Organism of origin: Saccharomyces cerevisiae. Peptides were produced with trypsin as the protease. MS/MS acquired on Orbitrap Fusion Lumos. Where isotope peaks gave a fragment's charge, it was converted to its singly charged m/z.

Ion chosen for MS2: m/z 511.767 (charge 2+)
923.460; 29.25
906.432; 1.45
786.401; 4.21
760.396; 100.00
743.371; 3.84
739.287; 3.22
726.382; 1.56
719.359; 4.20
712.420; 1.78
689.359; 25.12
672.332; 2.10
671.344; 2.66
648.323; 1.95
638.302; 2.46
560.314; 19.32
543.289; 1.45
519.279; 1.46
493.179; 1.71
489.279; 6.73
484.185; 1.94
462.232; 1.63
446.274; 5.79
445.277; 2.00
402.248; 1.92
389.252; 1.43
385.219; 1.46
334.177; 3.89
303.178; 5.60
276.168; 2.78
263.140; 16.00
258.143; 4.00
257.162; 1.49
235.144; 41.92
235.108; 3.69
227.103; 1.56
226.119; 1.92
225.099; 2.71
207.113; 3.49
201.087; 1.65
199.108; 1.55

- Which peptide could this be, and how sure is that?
  VYAENGITR
Assignment confidence: confident, 99%
Alternatives: none close

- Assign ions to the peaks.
  internal AE (201.09) | internal YA-CO (207.11) | internal YA (235.11) | a2 (235.14) | b2 (263.14) | y2 (276.17) | b3 (334.18) | y3 (389.25) | y4 (446.27) | y8 2+ (462.23) | y5-NH3 (543.29) | y5 (560.31) | y6-H2O (671.34) | y6-NH3 (672.33) | y6 (689.36) | y7-NH3 (743.37) | y7 (760.40) | y8-NH3 (906.43) | y8 (923.46)

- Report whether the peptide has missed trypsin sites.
  Zero.

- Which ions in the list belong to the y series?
  y2, y3, y4, y5, y6, y7 and y8.

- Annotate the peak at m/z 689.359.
  Ion: y6. m/z: 689.359. Corresponds to the last 6 residues (ENGITR), charge 1+.

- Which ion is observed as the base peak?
  m/z 760.396: y7, the last 7 residues (AENGITR), charge 1+.